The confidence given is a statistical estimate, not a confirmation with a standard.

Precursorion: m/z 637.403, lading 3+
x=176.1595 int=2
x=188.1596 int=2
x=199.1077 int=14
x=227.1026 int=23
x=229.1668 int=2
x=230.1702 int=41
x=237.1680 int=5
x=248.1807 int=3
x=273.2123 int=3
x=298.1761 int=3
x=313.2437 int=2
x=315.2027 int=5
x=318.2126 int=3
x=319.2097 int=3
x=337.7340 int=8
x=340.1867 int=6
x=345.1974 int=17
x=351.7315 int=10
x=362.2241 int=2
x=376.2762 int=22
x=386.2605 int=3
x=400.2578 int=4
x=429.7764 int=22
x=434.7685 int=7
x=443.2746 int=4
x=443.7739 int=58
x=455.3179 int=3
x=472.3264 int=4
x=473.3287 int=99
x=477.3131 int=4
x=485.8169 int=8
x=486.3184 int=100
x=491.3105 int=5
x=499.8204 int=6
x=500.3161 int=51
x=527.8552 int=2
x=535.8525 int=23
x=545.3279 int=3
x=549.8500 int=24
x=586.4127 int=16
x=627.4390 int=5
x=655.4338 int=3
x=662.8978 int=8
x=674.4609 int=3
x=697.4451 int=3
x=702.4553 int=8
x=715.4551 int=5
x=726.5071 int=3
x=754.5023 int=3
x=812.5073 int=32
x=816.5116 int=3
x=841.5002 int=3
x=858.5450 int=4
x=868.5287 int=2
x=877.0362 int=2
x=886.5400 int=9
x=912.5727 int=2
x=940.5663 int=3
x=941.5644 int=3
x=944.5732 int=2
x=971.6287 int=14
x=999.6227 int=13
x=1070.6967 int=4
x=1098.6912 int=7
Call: (+229.16)-DK(+229.16)PSLVPELPK(+229.16)
Confidence: secure
Alternatives: none
PTMs: a TMT 6/10/11-plex tag on the N-terminus, a TMT 6/10/11-plex tag on K2 and a TMT 6/10/11-plex tag on K11
Monoisotopic mass: 1909.1857 Da
Backbone bonds with an ion: 10 of 10
Protein: Chondroitin sulfate proteoglycan 5 (Cspg5, Q9ERQ6)
Residues: 165-175
Taxon: Rattus norvegicus
Neutral mass: 1909.187 Da
Peaks accounted for: 376.2762 -> y1, 473.3287 -> y2, 237.1680 -> y2²⁺, 586.4127 -> y3, 715.4551 -> y4, 812.5073 -> y5, 345.1974 -> b1, 702.4553 -> b2, 351.7315 -> b2²⁺, 400.2578 -> b3²⁺, 886.5400 -> b4, 443.7739 -> b4²⁺, 999.6227 -> b5, 500.3161 -> b5²⁺, 1098.6912 -> b6, 549.8500 -> b6²⁺, 662.8978 -> b8²⁺, 455.3179 -> y2-H2O, 697.4451 -> y4-H2O, 868.5287 -> b4-H2O, 434.7685 -> b4-H2O²⁺, 491.3105 -> b5-H2O²⁺, 674.4609 -> a2, 858.5450 -> a4, 971.6287 -> a5, 1070.6967 -> a6, 199.1077 -> internal PE-CO, 227.1026 -> internal PE, 298.1761 -> internal PSL, 340.1867 -> internal PEL, 655.4338 -> internal K(+229.16)PSL, 230.1702 -> intact tag

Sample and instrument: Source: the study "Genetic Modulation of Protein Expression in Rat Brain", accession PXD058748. The sample analysed here came from Rattus norvegicus. Sample details: material: whole brain. Proteolysis was carried out with trypsin. Mass spectrometer: Orbitrap Fusion. Fragmentation method: HCD.